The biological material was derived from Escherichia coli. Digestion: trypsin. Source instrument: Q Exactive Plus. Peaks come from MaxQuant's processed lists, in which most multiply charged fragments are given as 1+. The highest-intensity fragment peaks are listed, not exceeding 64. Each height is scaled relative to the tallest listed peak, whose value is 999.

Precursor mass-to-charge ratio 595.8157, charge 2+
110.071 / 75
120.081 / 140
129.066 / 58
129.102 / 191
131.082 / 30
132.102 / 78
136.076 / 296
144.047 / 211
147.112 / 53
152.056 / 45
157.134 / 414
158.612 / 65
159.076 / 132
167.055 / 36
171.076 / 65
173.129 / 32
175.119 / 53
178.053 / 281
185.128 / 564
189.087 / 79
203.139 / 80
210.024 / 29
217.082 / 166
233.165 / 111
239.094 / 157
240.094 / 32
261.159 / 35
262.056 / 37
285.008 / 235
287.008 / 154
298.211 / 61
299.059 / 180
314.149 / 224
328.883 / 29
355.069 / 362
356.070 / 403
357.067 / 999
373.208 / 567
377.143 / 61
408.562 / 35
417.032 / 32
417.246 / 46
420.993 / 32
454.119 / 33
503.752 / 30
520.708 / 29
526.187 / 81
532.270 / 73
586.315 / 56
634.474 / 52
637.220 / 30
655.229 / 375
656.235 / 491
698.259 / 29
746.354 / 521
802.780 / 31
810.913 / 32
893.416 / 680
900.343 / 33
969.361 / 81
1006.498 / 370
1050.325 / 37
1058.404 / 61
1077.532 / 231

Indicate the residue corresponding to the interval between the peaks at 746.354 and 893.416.
Subtraction gives 147.062, which matches the residue mass of phenylalanine (F) (147.068).

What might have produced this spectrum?
* IALFC(cam)NVPEK (prob. 0.99)

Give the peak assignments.
y1 +K at 147.112; y3 +PE at 373.208; y5 +NV at 586.315; y6 +C(cam) at 746.354; y7 +F at 893.416; y8 +L at 1006.498; y8(2+) at 503.752; y9 +A at 1077.532; b2 +IA at 185.128; b3 +L at 298.211; y1-H2O at 129.102; a2 at 157.134; F immonium at 120.081